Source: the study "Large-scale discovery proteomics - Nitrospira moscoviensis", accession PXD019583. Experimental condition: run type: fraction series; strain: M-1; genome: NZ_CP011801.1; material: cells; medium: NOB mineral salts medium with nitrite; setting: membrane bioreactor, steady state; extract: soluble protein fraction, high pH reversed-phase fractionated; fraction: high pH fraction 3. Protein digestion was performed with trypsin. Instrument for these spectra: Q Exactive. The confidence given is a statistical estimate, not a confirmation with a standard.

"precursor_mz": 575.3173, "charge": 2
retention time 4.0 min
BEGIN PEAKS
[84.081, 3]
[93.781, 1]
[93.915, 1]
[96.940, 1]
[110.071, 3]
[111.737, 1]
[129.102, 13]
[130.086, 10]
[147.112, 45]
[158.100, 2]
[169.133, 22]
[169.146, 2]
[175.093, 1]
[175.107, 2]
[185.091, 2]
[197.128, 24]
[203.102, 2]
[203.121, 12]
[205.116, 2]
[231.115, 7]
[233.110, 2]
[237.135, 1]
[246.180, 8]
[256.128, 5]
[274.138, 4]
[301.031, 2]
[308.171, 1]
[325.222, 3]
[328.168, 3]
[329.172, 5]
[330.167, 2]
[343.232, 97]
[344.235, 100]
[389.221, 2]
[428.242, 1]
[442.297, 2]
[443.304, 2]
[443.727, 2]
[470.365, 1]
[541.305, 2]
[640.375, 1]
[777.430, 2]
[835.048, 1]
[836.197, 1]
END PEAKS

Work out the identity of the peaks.
147.112	y1
246.180	y2
541.305	y5
640.375	y6
777.430	y7
389.221	y7^2
203.102	b2
274.138	b3
129.102	y1-H2O
130.086	y1-NH3
185.091	b2-H2O
256.128	b3-H2O
443.727	b9-H2O^2
175.107	a2
308.171	internal AVH
84.081	Imm-K-NH3
110.071	Imm-H

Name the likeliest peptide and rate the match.
TTAVHVAHSVK [99%]

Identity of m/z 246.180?
The ion at m/z 246.180 is y2, corresponding to the last 2 residues (VK), charge 1+.

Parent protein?
gamma-glutamyl-gamma-aminobutyrate hydrolase (NITMOv2_0185, A0A0K2G6R9), residues 148 to 158.

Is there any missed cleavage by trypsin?
None present.

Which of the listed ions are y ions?
y1, y2, y5, y6 and y7.